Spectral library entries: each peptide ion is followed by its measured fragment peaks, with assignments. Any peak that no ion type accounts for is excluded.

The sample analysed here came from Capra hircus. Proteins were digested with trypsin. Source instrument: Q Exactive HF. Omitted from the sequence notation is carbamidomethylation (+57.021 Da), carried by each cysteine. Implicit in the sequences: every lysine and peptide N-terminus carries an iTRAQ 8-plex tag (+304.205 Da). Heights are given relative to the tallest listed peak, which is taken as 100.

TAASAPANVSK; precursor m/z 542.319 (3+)
169.097 54 internal AP | 170.103 8 internal AP M+1 | 283.140 54 internal PAN | 305.210 13 intact tag | 382.204 8 internal PANV | 406.256 36 b1+
449.294 9 a2+ | 451.312 40 y1+ | 459.282 16 b2-H2O+ | 477.294 39 b2+ | 520.335 15 a3+ | 538.346 100 y2+
548.328 45 b3+ | 607.369 8 a4+ | 617.351 74 b4-H2O+ | 635.360 55 b4+ | 637.417 18 y3+ | 678.407 21 a5+
688.390 34 b5-H2O+ | 706.400 70 b5+ | 751.456 14 y4+ | 822.486 7 y5+ | 874.494 17 b7+ | 988.539 11 b8+
Conf.: 99%

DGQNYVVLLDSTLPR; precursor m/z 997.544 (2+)
175.118 21 y1+ | 255.146 46 y2-NH3+ | 272.172 27 y2+ | 420.235 85 b1+ | 477.258 14 b2+ | 573.336 100 y5+
577.327 13 a3+ | 605.321 30 b3+ | 719.366 29 b4+ | 882.429 22 b5+ | 981.490 23 b6+
Conf.: 99%

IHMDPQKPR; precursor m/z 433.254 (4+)
101.071 3 Q immonium | 104.053 4 M immonium | 110.071 100 H immonium | 112.087 3 R-NH3 immonium | 158.092 4 y1-NH3+ | 175.119 9 y1+
198.124 3 internal PQ-CO | 226.119 4 internal PQ | 255.145 6 y2-NH3+ | 272.172 8 y2+ | 278.179 5 b2++ | 352.742 2 y3++
384.134 4 internal HMD | 390.298 4 a1+ | 401.214 6 b4++ | 418.293 29 b1+ | 465.293 47 y5++ | 514.299 5 y6-NH3++
522.804 2 y6++ | 555.354 3 b2+ | 588.326 4 y7++ | 832.524 2 y4+ | 929.583 6 y5+
Conf.: 99%